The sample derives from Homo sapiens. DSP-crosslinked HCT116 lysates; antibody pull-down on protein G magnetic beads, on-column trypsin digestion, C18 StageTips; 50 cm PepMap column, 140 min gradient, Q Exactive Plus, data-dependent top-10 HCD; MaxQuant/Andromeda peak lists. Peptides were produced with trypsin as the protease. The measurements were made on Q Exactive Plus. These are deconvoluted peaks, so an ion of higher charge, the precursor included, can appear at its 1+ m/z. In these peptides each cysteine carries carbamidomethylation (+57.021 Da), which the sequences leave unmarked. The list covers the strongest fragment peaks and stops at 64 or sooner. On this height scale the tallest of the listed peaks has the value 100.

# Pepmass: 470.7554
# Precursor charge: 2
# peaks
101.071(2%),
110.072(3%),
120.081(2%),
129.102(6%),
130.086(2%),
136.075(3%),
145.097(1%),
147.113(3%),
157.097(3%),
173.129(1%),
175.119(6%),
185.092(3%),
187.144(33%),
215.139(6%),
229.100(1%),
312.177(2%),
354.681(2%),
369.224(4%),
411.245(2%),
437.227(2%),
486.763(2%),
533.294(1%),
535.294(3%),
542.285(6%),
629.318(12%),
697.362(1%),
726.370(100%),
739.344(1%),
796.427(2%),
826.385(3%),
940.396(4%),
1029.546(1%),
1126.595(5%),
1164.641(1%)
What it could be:
  TLPSMVHR - 0.99
Modified residues: none
Theoretical neutral mass: 939.4960 Da
Error: +0.2 ppm
Bond coverage: 6 of 7
Species: Homo sapiens
Observed mass: 939.496 Da
Matched peaks: y6 at 726.370; a2 at 187.144; y5 at 629.318; b2 at 215.139; y1 at 175.119; y4 at 542.285; internal PS at 185.092; Imm-H at 110.072; internal PS-CO at 157.097; y6-H2O++ at 354.681; y3 at 411.245; y2 at 312.177